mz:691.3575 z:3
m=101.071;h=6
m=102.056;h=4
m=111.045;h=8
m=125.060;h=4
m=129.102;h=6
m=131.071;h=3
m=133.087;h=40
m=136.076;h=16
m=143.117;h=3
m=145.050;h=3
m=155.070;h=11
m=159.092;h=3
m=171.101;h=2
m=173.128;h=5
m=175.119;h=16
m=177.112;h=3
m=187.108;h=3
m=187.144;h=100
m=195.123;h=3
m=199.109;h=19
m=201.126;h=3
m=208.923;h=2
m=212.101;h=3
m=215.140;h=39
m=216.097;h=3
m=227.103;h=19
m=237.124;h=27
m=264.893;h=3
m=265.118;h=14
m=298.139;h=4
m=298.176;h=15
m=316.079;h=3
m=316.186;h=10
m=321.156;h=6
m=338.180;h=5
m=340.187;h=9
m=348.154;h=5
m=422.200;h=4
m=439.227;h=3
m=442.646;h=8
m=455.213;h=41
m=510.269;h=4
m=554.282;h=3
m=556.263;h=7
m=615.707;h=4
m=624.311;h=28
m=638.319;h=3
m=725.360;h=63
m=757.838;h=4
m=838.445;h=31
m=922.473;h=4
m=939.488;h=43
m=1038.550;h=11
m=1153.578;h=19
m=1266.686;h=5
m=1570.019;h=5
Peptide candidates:
- TLTYTPELDVTLTNATYR | 0.99
Molecular formula: C92H146N22O32
Calculated mass: 2071.0474 Da
Mass error: +1.6 ppm
Share of listed intensity explained: 78%
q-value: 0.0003
Protein: Uncharacterized protein (HMPREF9195_00888, A0AA87NR89)
Residues whose order the peaks leave open: T1-L2, Y4-E7
Peak labels: 102.056 = Imm-E | 136.076 = Imm-Y | 175.119 = y1 | 187.144 = a2 | 199.109 = internal TP | 215.140 = b2 | 216.097 = internal TN | 227.103 = internal PE | 237.124 = internal TY-CO | 265.118 = internal TY | 298.176 = b3-H2O | 316.186 = b3 | 321.156 = y2-NH3 | 338.180 = y2 | 340.187 = internal PEL | 422.200 = y3-NH3 | 439.227 = y3 | 455.213 = internal PELD | 510.269 = y4 | 554.282 = internal PELDV | 624.311 = y5 | 725.360 = y6 | 838.445 = y7 | 922.473 = y8-NH3 | 939.488 = y8 | 1038.550 = y9 | 1153.578 = y10 | 1266.686 = y11

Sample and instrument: Sample conditions: material: cell pellet. Proteolytic enzyme: trypsin. The instrument was Q Exactive.